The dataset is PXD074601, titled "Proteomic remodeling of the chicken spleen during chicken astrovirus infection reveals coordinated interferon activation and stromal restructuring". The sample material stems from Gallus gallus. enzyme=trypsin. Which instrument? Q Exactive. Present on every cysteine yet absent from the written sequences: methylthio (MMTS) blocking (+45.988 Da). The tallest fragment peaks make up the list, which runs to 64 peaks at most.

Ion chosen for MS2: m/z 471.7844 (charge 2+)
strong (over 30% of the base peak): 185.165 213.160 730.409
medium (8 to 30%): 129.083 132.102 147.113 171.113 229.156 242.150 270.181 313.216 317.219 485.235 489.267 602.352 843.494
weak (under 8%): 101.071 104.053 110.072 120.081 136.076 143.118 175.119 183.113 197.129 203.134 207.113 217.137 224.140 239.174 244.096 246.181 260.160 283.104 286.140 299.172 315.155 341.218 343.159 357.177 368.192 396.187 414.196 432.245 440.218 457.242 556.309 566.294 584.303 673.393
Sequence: VLGALGN(deam)AVK [0.99]
Modified residues: deamidation on N7
Monoisotopic mass: 941.5546 Da
Error: -0.4 ppm
Cleavages seen: 9 of 9
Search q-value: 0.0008
Source protein: Hemoglobin subunit alpha-D (HBAD, P02001)
Species: Gallus gallus
Measured neutral mass: 941.554 Da
Stretches of unproven order: none
Fragment assignments: 147.113 y1; 246.181 y2; 317.219 y3; 432.245 y4; 489.267 y5; 602.352 y6; 673.393 y7; 730.409 y8; 843.494 y9; 213.160 b2; 270.181 b3; 341.218 b4; 229.156 y2-NH3; 185.165 a2; 143.118 int. LG-CO; 171.113 int. LG; 242.150 int. LGA; 286.140 int. LGN(deam); 299.172 int. GALG; 343.159 int. GN(deam)AV; 357.177 int. ALGN(deam)